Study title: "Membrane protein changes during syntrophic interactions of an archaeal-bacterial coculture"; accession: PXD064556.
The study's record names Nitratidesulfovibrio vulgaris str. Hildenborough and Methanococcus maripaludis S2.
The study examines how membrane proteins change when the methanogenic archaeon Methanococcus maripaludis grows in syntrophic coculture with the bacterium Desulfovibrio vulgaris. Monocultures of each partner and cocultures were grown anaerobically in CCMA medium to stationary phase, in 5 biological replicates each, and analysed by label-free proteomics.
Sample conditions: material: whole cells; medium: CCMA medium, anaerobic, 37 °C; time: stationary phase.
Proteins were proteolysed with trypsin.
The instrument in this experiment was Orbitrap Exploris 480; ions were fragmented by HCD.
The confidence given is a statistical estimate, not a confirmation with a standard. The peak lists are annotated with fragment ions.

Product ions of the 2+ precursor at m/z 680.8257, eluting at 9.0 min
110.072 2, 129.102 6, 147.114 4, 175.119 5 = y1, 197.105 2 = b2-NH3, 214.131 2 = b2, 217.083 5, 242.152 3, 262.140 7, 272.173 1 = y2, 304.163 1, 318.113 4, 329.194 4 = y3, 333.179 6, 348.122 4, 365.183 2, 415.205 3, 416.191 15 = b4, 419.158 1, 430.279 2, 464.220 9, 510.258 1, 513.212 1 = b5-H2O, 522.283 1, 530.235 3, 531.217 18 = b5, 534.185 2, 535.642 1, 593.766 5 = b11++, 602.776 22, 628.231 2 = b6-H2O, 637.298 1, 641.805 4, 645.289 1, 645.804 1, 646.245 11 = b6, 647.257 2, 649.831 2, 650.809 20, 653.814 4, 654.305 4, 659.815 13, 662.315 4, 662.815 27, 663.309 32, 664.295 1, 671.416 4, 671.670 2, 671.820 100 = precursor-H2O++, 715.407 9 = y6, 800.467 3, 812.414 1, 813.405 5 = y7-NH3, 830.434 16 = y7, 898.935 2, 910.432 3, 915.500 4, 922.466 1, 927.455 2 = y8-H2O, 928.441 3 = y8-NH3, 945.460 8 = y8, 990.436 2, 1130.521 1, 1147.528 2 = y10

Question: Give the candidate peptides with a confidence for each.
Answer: {"GRSDDDVMRGPR": "99%"}

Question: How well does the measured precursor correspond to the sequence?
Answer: Error +4.0 ppm vs. calculated m/z 680.8229.

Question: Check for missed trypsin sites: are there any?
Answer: The count is 2, after R2 and R9.

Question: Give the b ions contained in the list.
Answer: b2, b4, b5, b6 and b11.